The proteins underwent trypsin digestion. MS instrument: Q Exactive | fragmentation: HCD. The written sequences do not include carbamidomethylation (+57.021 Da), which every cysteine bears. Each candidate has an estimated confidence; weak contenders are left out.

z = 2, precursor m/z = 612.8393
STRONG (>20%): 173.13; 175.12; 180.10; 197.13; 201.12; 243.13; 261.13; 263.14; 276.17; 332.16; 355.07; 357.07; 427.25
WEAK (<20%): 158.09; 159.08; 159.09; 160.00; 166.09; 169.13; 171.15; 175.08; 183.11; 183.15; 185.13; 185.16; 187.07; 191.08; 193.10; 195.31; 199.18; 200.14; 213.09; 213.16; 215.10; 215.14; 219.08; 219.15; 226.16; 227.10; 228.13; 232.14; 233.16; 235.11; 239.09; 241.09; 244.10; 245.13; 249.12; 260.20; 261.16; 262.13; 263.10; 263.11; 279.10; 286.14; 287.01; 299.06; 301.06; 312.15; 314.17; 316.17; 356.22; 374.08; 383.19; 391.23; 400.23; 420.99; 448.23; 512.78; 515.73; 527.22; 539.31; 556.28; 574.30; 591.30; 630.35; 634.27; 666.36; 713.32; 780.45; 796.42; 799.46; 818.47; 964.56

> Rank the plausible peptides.
IM(+15.99)ALELFKPF
Confidence: firm

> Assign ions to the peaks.
y1 = 166.09; y2 = 263.14; y3 = 391.23; y8 = 964.56; b2 = 261.13; b3 = 332.16; y2-H2O = 245.13; b2-CH4SO = 197.13; b5-H2O = 556.28

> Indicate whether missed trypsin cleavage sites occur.
No site was missed.

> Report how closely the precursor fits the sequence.
Theoretical m/z 612.8385; mass error +1.3 ppm.

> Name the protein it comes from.
DNA-directed RNA polymerase subunit beta' (rpoC, O67763), residues 501 to 510.